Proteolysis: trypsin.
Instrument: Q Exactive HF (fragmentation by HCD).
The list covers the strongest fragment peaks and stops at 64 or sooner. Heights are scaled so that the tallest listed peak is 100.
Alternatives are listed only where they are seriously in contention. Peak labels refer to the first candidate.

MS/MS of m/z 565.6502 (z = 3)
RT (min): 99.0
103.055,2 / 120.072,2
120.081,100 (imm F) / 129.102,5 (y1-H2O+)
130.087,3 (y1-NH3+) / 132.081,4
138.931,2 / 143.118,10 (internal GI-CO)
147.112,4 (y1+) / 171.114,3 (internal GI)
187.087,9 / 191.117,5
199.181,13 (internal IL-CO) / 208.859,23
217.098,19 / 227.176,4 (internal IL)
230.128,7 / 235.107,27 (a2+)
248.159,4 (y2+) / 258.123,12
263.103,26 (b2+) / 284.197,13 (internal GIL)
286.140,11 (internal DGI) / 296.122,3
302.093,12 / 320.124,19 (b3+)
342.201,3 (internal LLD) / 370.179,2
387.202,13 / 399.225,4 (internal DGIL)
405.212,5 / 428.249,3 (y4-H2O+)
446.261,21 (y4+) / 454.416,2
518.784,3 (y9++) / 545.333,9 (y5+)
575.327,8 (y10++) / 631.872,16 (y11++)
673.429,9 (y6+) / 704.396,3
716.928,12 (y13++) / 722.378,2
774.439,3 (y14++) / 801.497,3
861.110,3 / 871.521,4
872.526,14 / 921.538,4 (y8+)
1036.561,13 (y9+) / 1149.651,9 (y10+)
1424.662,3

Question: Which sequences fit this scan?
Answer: {"FDGILLDTFKVPTTK": "99%"}

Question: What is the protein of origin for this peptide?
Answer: Histidinol dehydrogenase (hisD, A0A3Q8CKL1, Liquorilactobacillus hordei), residues 53 to 67.

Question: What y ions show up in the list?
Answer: y1, y2, y4, y5, y6, y8, y9, y10, y11, y13 and y14.

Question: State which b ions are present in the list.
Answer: b2 and b3.

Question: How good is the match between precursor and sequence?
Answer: m/z (calc) = 565.6503; error = -0.2 ppm.